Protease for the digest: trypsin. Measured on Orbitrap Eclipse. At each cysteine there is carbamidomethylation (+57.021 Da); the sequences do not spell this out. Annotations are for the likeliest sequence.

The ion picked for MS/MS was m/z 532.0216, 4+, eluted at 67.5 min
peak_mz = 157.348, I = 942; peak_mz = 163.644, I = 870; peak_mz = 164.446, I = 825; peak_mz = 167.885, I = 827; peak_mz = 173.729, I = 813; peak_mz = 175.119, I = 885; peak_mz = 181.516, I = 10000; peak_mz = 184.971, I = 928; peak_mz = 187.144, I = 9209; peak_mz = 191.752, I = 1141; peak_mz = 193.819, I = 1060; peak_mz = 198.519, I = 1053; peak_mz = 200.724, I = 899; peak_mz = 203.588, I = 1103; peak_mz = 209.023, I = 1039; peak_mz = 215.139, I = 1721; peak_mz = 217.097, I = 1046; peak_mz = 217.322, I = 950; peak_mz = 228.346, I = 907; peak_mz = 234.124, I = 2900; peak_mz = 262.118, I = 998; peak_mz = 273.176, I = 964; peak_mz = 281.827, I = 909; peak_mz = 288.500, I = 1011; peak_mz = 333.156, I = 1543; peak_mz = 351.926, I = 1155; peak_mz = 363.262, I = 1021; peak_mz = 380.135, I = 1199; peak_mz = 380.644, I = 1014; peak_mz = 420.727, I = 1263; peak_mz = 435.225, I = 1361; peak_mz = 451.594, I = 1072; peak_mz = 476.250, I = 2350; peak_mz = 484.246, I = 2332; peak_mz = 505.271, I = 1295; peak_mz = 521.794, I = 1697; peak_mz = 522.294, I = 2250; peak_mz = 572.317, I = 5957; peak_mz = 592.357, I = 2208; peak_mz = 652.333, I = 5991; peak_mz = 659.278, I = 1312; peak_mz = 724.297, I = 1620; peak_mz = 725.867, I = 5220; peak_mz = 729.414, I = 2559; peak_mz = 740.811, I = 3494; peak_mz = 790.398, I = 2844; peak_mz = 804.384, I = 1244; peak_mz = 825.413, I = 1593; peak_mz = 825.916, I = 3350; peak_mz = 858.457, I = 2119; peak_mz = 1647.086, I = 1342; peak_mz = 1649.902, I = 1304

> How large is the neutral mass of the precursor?
2124.057 Da. Working: subtract the proton mass 1.00728 from the m/z, then multiply by 4.

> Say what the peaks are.
* 175.12 = y1
* 187.14 = a2
* 215.14 = b2
* 234.12 = NF-CO internal
* 262.12 = NF internal
* 333.16 = NFA internal
* 420.73 = y7-H2O^2
* 435.23 = y11^3
* 476.25 = b4
* 484.25 = y12^3
* 521.79 = y9^2
* 572.32 = y10^2
* 592.36 = y5
* 652.33 = y11^2
* 725.87 = y12^2
* 729.41 = y6
* 825.41 = y14^2
* 858.46 = y7

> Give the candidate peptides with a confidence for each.
1) TINFAQFCTALEHFAAKR, 99%

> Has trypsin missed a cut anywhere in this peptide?
1 found, after K17.

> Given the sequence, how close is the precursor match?
-0.1 ppm, based on a calculated m/z of 532.0216.

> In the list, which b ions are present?
b2 and b4.